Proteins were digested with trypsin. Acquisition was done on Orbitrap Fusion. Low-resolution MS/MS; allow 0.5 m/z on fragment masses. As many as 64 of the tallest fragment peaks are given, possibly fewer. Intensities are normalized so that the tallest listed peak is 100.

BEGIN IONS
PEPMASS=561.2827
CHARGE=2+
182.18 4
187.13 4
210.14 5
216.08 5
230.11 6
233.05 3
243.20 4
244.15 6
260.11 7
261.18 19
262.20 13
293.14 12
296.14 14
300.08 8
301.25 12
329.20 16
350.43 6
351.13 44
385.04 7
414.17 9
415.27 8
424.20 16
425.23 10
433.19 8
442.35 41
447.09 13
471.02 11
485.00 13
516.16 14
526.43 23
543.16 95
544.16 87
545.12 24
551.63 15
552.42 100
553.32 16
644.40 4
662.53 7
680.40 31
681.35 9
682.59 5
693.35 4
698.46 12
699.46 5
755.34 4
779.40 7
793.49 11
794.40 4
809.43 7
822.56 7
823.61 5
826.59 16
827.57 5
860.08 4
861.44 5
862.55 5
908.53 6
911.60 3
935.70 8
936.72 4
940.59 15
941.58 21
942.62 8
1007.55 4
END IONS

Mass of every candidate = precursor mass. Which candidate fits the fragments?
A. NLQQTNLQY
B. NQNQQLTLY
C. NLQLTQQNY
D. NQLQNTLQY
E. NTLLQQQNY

Answer E: NTLLQQQNY.

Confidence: 0.99
Labelled peaks:
y1: 182.18
b2: 216.08
y2: 296.14
a3: 301.25
b3: 329.20
y3: 424.20
b4: 442.35
y5: 680.40
y5 isotope: 681.35
b6: 698.46
b6 isotope: 699.46
y6: 793.49
y6 isotope: 794.40
b7-NH3: 809.43
b7: 826.59
b7 isotope: 827.57
b8: 940.59
y8: 1007.55